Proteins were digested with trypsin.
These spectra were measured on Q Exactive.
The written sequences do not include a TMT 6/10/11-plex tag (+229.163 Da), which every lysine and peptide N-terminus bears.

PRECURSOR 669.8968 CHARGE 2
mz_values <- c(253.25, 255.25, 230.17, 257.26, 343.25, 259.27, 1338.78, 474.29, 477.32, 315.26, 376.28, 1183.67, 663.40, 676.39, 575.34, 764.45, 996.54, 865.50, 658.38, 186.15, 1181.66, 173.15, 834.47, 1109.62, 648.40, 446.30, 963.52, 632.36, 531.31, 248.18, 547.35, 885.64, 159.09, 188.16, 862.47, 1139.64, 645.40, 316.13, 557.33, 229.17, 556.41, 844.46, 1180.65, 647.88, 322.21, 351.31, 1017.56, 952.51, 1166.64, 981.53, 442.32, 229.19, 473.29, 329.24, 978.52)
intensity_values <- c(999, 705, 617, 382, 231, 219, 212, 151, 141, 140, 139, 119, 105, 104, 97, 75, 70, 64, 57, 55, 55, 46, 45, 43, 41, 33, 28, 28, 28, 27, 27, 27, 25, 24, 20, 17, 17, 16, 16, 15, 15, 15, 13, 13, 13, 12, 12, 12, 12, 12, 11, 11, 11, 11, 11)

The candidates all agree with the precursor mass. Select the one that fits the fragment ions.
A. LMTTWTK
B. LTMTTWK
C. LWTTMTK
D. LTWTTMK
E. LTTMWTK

A fits best. Per candidate, the matched b and y ions number 12 for A, 8 for B, 6 for C, 4 for D and 8 for E.

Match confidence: 0.99
Interpreted peaks:
y1+ 376.28
y2+ 477.32
y3+ 663.40
y4+ 764.45
y5+ 865.50
y6+ 996.54
b1+ 343.25
b2+ 474.29
b3+ 575.34
b4+ 676.39
b5+ 862.47
b6+ 963.52
y6-H2O+ 978.52
b3-H2O+ 557.33
b4-H2O+ 658.38
b5-H2O+ 844.46
a1+ 315.26
a2+ 446.30
a3+ 547.35
a4+ 648.40
a5+ 834.47
parent+ 1338.78
imm W 159.09
intact tag 230.17